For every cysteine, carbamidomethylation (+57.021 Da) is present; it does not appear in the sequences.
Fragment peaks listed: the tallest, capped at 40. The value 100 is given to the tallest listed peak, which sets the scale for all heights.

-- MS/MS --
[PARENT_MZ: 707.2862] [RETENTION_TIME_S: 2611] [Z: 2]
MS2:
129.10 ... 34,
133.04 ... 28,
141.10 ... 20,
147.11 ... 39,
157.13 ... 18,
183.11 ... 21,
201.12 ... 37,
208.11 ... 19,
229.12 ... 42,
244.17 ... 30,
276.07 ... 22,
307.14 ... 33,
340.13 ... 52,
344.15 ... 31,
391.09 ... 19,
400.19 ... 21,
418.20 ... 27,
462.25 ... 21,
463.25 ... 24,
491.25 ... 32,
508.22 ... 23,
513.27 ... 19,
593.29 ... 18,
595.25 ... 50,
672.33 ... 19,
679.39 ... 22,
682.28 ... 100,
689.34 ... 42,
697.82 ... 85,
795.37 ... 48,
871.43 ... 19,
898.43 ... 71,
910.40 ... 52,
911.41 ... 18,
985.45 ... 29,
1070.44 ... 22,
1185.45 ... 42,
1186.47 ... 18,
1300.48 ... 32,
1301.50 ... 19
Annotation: 147.11 y1, 307.14 y2, 508.22 y4, 595.25 y5, 682.28 y6, 795.37 y7, 910.40 y8, 1185.45 y10, 1300.48 y11, 229.12 b2, 344.15 b3, 129.10 y1-H2O, 201.12 a2, 276.07 int DC, 391.09 int DDC, 133.04 immonium C(cam)
Plausible peptides: {"LDDCN[Deamidated]LSSSNCK": "confident"}
Elemental formula: C53H88N16O25S2; Error: +2.2 ppm; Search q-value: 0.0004; Precursor neutral mass: 1412.558 Da; Residues the ladder does not order: S9-N10

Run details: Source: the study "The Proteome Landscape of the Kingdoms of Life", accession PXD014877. Proteins were cut into peptides with trypsin. The mass spectrometer used was Q Exactive, with HCD as the fragmentation method.